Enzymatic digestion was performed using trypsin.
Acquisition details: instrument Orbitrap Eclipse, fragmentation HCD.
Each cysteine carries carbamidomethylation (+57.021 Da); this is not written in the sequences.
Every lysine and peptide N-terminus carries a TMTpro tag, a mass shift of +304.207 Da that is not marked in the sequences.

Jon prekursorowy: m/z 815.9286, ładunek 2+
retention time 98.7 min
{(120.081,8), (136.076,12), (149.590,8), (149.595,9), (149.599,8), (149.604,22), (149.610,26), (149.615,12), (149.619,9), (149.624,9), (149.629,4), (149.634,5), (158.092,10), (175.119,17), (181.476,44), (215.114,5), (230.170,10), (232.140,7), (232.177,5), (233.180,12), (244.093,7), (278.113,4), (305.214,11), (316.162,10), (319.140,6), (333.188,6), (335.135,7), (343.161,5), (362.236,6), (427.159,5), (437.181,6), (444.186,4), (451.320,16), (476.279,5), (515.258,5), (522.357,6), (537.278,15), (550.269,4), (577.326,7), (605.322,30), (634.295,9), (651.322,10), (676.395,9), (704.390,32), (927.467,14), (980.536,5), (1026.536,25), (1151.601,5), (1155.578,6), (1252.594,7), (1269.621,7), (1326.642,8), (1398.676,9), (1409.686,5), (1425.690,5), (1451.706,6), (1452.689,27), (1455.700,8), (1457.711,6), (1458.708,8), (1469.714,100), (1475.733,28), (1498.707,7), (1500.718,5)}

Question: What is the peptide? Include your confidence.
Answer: GNEVLYNGFTGR
Assignment confidence: high

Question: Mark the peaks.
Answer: 120.081 (imm. F), 136.076 (imm. Y), 158.092 (y1-NH3), 175.119 (y1), 215.114 (y2-NH3), 232.140 (y2), 305.214 (whole tag), 316.162 (y3-NH3), 319.140 (int. NGF), 333.188 (y3), 335.135 (int. YNG), 343.161 (int. NEV), 362.236 (b1), 476.279 (b2), 537.278 (y5), 577.326 (a3), 605.322 (b3), 634.295 (y6-NH3), 651.322 (y6), 676.395 (a4), 704.390 (b4), 927.467 (y8), 980.536 (b6), 1026.536 (y9), 1151.601 (b8), 1155.578 (y10), 1252.594 (y11-NH3), 1269.621 (y11)

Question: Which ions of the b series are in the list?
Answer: b1, b2, b3, b4, b6 and b8.